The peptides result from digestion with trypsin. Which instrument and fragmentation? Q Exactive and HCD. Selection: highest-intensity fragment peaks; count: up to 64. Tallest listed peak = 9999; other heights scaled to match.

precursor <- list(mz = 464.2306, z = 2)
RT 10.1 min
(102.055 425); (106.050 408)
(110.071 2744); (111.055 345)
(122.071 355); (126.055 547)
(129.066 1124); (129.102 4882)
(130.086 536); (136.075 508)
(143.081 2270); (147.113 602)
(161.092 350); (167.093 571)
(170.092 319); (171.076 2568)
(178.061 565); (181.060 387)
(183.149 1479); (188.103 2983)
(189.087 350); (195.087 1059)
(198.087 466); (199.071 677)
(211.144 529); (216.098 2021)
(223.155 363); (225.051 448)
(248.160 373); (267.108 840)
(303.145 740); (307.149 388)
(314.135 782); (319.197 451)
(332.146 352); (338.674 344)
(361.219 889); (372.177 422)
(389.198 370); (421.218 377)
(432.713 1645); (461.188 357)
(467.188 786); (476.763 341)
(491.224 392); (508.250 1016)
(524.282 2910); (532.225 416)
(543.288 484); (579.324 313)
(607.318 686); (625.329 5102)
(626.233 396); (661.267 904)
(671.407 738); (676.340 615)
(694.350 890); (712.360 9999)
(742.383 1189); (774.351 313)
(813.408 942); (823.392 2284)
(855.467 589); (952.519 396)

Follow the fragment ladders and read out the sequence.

A precursor at m/z 464.2306 with charge 2+ means a neutral mass of 926.447 Da.

y series from the C-terminal end, starting value H2O + H+ (19.018):
y1 106.050: +87.032 = S
y3 361.219: +255.169 = a gap consistent with R + V
y4 524.282: +163.063 = Y
y5 625.329: +101.047 = T
y6 712.360: +87.031 = S
y7 813.408: +101.048 = T
Delta mass, final y ion to intact peptide (MH+): 114.05 = N

From these steps alone: NTSTY[gap 255.169]S.

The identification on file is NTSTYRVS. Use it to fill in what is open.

RV weighs 255.170, for the gap of 255.169.
The whole peptide comes to 926.446 Da, against 926.447 measured.

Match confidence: 99%
Annotation:
y6	712.360
y5	625.329
a2	188.103
y4	524.282
internal-TS-H2O	171.076
b2	216.098
internal-STYR	508.250
y7	813.408
y6-H2O	694.350
y3	361.219
y5-H2O	607.318
b2-NH3	199.071
imm Y	136.075
b2-H2O	198.087
y1	106.050
internal-TYR	421.218
internal-TS	189.087
internal-TS-CO	161.092